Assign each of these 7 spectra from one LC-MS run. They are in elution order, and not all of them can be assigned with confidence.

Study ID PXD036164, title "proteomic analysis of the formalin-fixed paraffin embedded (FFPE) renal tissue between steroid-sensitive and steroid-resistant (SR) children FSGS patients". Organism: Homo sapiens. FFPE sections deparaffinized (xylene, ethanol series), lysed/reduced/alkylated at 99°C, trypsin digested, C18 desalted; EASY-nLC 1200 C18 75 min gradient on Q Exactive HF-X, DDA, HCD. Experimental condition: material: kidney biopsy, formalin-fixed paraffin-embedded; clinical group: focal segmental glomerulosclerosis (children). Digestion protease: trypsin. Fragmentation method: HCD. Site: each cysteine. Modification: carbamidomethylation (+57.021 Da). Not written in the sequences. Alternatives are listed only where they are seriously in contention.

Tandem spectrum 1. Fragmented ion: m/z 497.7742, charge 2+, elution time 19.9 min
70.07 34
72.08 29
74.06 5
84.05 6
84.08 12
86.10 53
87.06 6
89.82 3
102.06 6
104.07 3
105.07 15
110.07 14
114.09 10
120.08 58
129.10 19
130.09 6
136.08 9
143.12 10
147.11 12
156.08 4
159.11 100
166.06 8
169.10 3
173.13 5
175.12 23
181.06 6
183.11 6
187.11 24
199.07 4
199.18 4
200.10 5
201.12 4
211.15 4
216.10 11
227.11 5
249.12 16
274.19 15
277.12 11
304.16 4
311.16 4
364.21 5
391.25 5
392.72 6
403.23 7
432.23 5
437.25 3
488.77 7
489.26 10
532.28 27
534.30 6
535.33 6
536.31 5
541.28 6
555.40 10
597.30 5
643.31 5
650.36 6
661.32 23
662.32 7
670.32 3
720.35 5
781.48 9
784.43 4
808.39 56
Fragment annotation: none made
Call: not identified

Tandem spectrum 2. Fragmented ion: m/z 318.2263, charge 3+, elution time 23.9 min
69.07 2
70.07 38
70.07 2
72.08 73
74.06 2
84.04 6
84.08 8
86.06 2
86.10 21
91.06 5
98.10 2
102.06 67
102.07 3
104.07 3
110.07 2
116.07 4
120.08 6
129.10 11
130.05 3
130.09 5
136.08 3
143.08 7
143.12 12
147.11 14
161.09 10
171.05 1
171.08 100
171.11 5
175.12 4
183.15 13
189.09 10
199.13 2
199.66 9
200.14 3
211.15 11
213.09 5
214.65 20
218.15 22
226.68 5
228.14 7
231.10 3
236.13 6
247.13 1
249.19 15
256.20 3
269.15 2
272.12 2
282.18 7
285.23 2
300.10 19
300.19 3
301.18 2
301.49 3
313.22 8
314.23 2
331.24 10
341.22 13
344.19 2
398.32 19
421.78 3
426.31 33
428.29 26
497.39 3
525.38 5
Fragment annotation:
ion	m/z
y_1 +K	147.11
y_1 2+	74.06
y_2 +A	218.15
y_3 +L	331.24
y_4 +P	428.29
y_4 2+	214.65
b_2 +LK(me)	256.20
b_3 +G	313.22
b_4 +I	426.31
b_5 +V	525.38
y_1-H2O	129.10
y_1-NH3	130.09
y_2-H2O	200.14
a_3	285.23
a_4	398.32
a_5	497.39
PLA internal	282.18
Imm-P	70.07
Imm-V	72.08
Imm-K-NH3	84.08
Imm-L/I	86.10
Call: LK(me)GIVPLAK
Conf.: 85%
Lower-ranked matches: none in contention

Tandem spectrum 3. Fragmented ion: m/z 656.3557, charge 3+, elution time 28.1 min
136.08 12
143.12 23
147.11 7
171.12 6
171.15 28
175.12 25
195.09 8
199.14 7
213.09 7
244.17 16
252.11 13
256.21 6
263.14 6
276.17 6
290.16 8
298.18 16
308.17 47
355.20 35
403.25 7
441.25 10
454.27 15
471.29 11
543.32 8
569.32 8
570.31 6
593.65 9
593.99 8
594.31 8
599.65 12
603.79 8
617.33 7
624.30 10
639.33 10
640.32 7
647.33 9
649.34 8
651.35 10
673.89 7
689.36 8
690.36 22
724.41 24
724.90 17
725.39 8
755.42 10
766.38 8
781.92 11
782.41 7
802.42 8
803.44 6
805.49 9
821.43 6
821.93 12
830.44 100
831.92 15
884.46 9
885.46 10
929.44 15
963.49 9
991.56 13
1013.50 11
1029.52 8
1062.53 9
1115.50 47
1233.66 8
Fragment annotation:
ion	m/z
y_1 +R	175.12
y_6	805.49
y_6 2+	403.25
y_8 +GE	991.56
y_10 +NQ	1233.66
y_10 2+	617.33
y_11 2+ +L	673.89
y_12 2+ +T	724.41
y_13 2+ +D	781.92
y_14 2+ +P	830.44
y_15 3+ +H	599.65
b_2 +LG	171.12
b_3 +H	308.17
y_14-H2O 2+	821.43
y_14-NH3 2+	821.93
b_3-H2O	290.16
a_2	143.12
Call: LGHPDTLNQGEFK(me)ELVR
Conf.: 65%
Lower-ranked matches: LGHPDTLNQGEFKE(me)LVR, 20%
The site of the modification is ambiguous.

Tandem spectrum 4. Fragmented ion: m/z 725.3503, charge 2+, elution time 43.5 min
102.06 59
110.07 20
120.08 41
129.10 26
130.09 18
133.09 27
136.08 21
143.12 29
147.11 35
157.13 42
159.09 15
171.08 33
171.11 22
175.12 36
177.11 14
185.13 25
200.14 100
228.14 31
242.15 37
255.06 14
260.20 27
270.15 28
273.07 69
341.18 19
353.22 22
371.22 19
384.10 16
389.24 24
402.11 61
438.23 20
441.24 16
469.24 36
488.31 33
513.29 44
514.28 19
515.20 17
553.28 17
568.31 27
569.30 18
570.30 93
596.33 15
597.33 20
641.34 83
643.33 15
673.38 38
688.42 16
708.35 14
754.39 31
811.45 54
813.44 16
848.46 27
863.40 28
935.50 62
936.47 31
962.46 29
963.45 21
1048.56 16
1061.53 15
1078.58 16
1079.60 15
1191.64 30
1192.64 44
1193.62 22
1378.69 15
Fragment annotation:
ion	m/z
y_1 +K	147.11
y_2 +L	260.20
y_3 +E	389.24
y_4 +V	488.31
y_6 +TV	688.42
y_7 +C	848.46
y_8 +S	935.50
y_9 +L	1048.56
b_2 +(fo)-DE	273.07
b_3 +E	402.11
b_4 +L	515.20
y_1-H2O	129.10
y_1-NH3	130.09
y_3-H2O	371.22
b_2-H2O	255.06
b_3-H2O	384.10
Imm-E	102.06
Call: (fo)-DEELSCTVVELK
Conf.: 70%
Lower-ranked matches: none in contention

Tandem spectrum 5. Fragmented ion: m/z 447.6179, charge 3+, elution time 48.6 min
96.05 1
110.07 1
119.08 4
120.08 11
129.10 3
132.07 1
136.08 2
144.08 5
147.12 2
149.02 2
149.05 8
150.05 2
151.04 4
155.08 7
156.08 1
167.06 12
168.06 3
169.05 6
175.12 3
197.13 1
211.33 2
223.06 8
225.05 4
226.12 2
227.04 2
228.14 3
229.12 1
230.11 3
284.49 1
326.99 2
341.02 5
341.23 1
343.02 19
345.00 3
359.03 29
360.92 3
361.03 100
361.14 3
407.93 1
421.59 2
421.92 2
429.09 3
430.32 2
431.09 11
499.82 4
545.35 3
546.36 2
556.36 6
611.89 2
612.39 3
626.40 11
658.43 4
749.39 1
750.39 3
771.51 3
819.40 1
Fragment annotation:
ion	m/z
y_1 +R	175.12
y_3 +K(me)L	430.32
y_4 +D	545.35
y_5 +L	658.43
y_6 +L	771.51
y_8 2+ +NL	499.82
y_9 2+ +L	556.36
b_2 +TQ	230.11
y_10-NH3 2+	611.89
Call: TQLNLLLDK(me)LR
Conf.: 40%
Lower-ranked matches: none in contention

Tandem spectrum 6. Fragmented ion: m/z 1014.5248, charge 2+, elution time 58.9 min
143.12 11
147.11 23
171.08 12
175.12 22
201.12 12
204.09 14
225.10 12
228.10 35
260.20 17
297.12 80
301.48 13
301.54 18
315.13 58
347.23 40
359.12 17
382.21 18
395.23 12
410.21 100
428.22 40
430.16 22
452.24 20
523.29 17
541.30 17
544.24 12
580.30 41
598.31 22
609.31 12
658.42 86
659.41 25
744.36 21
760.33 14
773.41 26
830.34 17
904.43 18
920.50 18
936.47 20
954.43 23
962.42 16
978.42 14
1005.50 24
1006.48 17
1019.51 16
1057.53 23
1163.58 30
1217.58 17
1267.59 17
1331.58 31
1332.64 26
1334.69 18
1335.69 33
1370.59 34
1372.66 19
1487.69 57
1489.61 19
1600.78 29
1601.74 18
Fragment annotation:
ion	m/z
y_1 +K	147.11
y_2 +L	260.20
y_3 +S	347.23
y_6 +PTI	658.42
y_8 +FD	920.50
y_10 +CH	1217.58
y_10 2+	609.31
y_13 2+ +GVN	744.36
b_3 +(fo)-AGA	228.10
b_4 +S	315.13
b_5 +I	428.22
b_6 +I	541.30
b_7 +G	598.31
b_13	1370.59
b_4-H2O	297.12
b_5-H2O	410.21
b_6-H2O	523.29
b_7-H2O	580.30
b_10-NH3	954.43
precursor-H2O 2+	1005.50
SI internal	201.12
Call: (fo)-AGASIIGVNCHFDPTISLK
Conf.: 90%
Lower-ranked matches: none in contention

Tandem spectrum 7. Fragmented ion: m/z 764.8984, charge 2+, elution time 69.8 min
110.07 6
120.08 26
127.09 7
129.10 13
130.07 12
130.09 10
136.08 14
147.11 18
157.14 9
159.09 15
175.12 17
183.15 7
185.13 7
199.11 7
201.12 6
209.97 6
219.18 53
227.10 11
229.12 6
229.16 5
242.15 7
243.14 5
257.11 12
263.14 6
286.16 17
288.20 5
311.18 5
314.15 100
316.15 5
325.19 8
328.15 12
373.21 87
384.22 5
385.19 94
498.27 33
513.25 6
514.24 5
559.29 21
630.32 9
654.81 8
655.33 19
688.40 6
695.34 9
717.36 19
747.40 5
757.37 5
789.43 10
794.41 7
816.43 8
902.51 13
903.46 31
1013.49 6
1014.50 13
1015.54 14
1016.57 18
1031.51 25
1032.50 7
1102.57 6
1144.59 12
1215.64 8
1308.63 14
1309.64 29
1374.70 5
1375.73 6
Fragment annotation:
ion	m/z
y_1 +K	147.11
y_3 +PE	373.21
y_4 +W	559.29
y_5 +A	630.32
y_6 +S	717.36
y_7 +V	816.43
y_8 +S	903.46
y_9 +Q	1031.51
y_11 +AI	1215.64
b_2 +(fo)-WV	314.15
b_3 +A	385.19
b_4 +I	498.27
y_1-H2O	129.10
y_1-NH3	130.09
y_9-NH3	1014.50
a_2	286.16
AI-CO internal	157.14
AI internal	185.13
PE-CO internal	199.11
PE internal	227.10
IQ internal	242.15
Imm-W	159.09
Call: (fo)-WVAIQSVSAWPEK
Conf.: 90%
Lower-ranked matches: none in contention